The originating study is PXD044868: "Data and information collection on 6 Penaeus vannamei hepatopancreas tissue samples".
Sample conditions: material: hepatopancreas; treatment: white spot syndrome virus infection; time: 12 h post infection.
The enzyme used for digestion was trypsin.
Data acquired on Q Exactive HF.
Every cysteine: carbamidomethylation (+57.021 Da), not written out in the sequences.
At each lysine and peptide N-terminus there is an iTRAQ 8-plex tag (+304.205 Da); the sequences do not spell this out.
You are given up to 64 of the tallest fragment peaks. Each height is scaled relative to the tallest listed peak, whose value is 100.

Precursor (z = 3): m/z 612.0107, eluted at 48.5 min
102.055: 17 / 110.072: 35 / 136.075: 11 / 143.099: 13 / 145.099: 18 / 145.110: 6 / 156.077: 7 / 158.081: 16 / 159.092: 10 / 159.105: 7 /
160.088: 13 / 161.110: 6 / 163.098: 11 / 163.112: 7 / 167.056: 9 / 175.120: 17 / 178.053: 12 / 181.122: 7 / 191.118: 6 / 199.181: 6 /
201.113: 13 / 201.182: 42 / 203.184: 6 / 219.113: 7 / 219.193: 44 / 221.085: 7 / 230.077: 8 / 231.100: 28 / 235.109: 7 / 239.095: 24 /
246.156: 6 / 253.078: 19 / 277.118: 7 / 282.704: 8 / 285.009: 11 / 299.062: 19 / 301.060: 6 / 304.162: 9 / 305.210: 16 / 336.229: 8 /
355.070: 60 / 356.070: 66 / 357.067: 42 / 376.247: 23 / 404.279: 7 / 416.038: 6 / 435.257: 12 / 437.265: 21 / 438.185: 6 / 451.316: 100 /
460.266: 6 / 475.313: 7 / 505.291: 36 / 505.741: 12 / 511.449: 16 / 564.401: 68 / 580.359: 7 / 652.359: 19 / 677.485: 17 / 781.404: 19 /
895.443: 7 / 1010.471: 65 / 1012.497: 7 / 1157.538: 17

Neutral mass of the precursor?
It is 1833.010 Da, since (m/z − 1.00728) × 3 gives that value.

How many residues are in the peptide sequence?
The peptide is 10 residues long.

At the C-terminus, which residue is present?
Lysine, written K.

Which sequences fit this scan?
AEFENDFLLK
Confidence: confident, 99%

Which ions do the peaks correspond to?
* 102.055 = Imm-E
* 282.704 = y2++
* 305.210 = tag ion
* 376.247 = b1+
* 451.316 = y1+
* 505.291 = b2+
* 564.401 = y2+
* 652.359 = b3+
* 677.485 = y3+
* 781.404 = b4+
* 895.443 = b5+
* 1010.471 = b6+
* 1157.538 = b7+

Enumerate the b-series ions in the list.
b1, b2, b3, b4, b5, b6 and b7.

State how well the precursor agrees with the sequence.
Against the calculated m/z of 612.0117, the error is -1.7 ppm.

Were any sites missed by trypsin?
The peptide contains none.